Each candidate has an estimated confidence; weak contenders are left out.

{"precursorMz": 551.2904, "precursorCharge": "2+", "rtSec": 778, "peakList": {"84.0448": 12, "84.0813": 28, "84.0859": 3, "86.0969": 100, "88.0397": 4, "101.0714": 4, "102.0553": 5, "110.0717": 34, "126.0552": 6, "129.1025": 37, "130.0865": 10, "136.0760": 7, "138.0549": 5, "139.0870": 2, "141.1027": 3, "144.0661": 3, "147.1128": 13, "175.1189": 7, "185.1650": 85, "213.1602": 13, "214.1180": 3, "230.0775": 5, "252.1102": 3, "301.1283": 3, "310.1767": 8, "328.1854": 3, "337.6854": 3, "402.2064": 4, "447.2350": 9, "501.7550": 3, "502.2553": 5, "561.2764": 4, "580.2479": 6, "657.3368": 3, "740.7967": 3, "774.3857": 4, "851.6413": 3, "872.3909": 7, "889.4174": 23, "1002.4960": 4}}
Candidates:
1) VIN[+0.9840]NVNHYK (confident)
Modifications: deamidation on N3
Calculated mass: 1100.5615 Da
Precursor mass error: +4.3 ppm
Bond coverage: 7 of 8
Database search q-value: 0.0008
Protein: Allergen Cr-PI (LOC103514781, A0A1S4EI64)
Position in protein: 554-562
Neutral mass: 1100.566 Da
Residues whose order the peaks leave open: N4-V5
Peak annotations: immonium K-NH3 at 84.0813; immonium L/I at 86.0969; immonium H at 110.0717; y_1-H2O at 129.1025; y_1-NH3 at 130.0865; immonium Y at 136.0760; y_1 at 147.1128; a_2 at 185.1650; b_2 at 213.1602; int NV at 214.1180; int N[+0.9840]N at 230.0775; int NH at 252.1102; int HY at 301.1283; y_2 at 310.1767; b_3 at 328.1854; y_3 at 447.2350; y_8^2+ at 501.7550; y_4 at 561.2764; y_6 at 774.3857; y_7-NH3 at 872.3909; y_7 at 889.4174; y_8 at 1002.4960

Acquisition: The sample originates from Diaphorina citri. Enzyme: trypsin. Spectrometer: Q Exactive.